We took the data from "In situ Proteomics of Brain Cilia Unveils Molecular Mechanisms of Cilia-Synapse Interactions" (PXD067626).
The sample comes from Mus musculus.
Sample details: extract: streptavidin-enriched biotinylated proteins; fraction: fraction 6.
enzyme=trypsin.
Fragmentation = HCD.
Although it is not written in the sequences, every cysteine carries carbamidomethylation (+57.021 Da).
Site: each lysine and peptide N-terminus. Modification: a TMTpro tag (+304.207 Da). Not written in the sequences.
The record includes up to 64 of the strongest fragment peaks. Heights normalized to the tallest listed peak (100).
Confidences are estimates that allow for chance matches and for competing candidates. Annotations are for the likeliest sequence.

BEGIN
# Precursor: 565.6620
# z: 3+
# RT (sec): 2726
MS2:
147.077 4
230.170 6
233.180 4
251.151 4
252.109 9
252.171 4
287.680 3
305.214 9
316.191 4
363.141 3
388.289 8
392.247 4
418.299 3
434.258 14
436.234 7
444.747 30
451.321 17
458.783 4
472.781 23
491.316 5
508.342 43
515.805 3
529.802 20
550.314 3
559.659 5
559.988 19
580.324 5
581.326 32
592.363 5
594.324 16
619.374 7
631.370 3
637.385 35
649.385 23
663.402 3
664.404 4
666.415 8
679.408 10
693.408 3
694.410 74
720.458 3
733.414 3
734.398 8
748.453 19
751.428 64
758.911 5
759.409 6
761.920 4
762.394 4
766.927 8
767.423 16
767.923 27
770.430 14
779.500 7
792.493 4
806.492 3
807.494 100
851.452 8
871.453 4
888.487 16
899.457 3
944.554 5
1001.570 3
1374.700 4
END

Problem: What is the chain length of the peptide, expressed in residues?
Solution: Peptide length = 9 residues.

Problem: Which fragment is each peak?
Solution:
- 807.494: b4
- 694.410: b3
- 751.428: y4
- 508.342: y2
- 637.385: y3
- 581.326: b2
- 444.747: y5^2
- 472.781: b5^2
- 529.802: b6^2
- 559.988: parent-17^3
- 451.321: y1
- 594.324: b7^2
- 888.487: y5
- 434.258: b1
- 305.214: tag ion
- 252.109: int(HN)
- 666.415: a3
- 734.398: y4-17
- 779.500: a4
- 436.234: y5-17^2
- 619.374: y3-18
- 559.659: parent-18^3
- 491.316: y2-17
- 944.554: b5
- 251.151: int(LH)
- 871.453: y5-17
- 733.414: y4-18
- 631.370: y8^2
- 1001.570: y6

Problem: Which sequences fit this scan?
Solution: EFLLHNEGK, 99%

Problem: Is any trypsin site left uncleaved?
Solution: No site was missed.

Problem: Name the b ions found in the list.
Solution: b1, b2, b3, b4, b5, b6 and b7.

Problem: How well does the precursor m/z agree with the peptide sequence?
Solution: The theoretical value, m/z 565.6622, yields a relative error of -0.4 ppm.